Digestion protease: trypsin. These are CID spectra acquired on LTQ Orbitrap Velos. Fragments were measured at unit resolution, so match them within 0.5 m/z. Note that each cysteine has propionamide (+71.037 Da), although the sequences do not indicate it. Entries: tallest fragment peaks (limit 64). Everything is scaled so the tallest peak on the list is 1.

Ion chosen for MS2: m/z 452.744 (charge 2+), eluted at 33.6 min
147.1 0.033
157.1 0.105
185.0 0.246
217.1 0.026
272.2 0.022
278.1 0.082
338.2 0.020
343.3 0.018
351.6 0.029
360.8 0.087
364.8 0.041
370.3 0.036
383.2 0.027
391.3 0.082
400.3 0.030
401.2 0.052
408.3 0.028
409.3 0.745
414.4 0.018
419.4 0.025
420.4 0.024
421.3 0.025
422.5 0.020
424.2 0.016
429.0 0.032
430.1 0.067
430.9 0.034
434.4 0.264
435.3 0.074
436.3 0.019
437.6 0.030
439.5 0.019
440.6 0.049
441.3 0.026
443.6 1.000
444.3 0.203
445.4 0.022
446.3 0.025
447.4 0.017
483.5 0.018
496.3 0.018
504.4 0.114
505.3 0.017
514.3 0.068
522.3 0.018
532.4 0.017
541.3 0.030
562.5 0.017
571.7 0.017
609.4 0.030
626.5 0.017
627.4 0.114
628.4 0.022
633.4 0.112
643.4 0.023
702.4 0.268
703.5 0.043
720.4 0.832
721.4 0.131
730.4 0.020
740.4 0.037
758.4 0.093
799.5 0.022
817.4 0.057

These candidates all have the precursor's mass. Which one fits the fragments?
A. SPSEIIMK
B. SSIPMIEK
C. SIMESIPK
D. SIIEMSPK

Candidate A. b and y ions with a match: 15 for A, 5 for B, 5 for C and 5 for D.

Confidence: 0.99
Peak identities:
- y1, 147.1
- y2, 278.1
- y3, 391.3
- y4, 504.4
- y5, 633.4
- y6, 720.4
- y6^2, 360.8
- y7, 817.4
- y7^2, 409.3
- b2, 185.0
- b3, 272.2
- b4, 401.2
- b5, 514.3
- b6, 627.4
- b7, 758.4
- y6-18, 702.4
- y7-18, 799.5
- b4-18, 383.2
- b5-18, 496.3
- b6-18, 609.4
- b7-18, 740.4
- a2, 157.1
- a7, 730.4
- precursor-18^2, 443.6
- y4 13C, 505.3
- b6 13C, 628.4
- y6 13C, 721.4